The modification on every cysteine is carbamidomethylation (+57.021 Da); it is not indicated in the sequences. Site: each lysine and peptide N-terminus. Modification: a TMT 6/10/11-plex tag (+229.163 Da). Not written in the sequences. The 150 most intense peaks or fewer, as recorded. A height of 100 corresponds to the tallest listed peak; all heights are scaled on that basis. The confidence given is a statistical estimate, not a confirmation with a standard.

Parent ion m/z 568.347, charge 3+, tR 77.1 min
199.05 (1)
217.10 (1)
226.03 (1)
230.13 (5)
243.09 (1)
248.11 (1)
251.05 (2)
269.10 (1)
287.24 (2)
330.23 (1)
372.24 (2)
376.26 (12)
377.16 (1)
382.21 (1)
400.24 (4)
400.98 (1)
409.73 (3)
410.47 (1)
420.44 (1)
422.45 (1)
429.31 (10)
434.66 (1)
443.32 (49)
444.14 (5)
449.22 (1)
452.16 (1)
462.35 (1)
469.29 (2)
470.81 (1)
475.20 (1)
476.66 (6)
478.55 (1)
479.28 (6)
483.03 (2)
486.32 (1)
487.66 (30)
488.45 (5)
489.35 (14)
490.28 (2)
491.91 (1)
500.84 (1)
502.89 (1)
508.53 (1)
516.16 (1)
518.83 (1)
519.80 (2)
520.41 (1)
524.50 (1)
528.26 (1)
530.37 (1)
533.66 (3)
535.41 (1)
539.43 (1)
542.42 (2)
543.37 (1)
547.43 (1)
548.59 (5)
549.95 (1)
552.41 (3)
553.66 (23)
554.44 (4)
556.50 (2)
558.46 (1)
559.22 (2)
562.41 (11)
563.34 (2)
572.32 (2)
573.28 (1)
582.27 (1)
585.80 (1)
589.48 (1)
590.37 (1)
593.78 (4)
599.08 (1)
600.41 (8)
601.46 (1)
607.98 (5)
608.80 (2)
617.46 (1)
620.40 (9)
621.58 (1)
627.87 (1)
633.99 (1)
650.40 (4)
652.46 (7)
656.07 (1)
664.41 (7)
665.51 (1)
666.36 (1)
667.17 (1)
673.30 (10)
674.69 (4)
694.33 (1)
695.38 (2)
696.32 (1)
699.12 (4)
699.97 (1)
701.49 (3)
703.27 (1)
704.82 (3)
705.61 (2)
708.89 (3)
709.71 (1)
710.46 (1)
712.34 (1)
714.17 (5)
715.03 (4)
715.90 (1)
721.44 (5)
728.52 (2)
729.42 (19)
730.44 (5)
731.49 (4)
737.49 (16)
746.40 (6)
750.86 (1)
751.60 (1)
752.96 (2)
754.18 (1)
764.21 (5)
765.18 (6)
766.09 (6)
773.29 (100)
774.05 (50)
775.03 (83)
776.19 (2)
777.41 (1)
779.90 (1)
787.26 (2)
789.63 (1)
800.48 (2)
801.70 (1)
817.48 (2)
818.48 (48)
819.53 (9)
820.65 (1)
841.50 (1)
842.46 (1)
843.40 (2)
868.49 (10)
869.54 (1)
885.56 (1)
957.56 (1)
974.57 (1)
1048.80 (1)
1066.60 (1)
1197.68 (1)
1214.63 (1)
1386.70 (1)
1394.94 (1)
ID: GLSLERPTMIK - 99%
Formula: C70[13C]8H137N17[15N]2O20S | Protein: Phenylalanine--tRNA ligase alpha subunit (FARSA, Q9Y285) | Position in protein: 458-468 | Species: Homo sapiens | Observed mass: 1702.019 Da | Peptide ends: one end was not made by the enzyme
Peak labels:
y1 376.26
y2 489.35
y3 620.40
y4 721.44
y5 818.48
y5++ 409.73
y6++ 487.66
y7++ 552.41
y9++ 652.46
y10++ 708.89
b2 400.24
b4 600.41
b5 729.42
b6++ 443.32
b8++ 542.42
b9++ 607.98
b10++ 664.41
y5-H2O 800.48
y9-H2O+++ 429.31
b3-H2O 469.29
b6-NH3 868.49
parent-H2O+++ 562.41
y1 M+1 377.16
y2 M+1 490.28
b4 M+1 601.46
y3 M+1 621.58
b5 M+1 730.44
y5 M+1 819.53
b6-NH3 M+1 869.54

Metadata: Species of origin: Homo sapiens. The sample: fraction: 18. The digest was prepared with trypsin. The instrument in this experiment was Orbitrap Fusion Lumos; ions were fragmented by CID. Fragment tolerance: 0.5 m/z.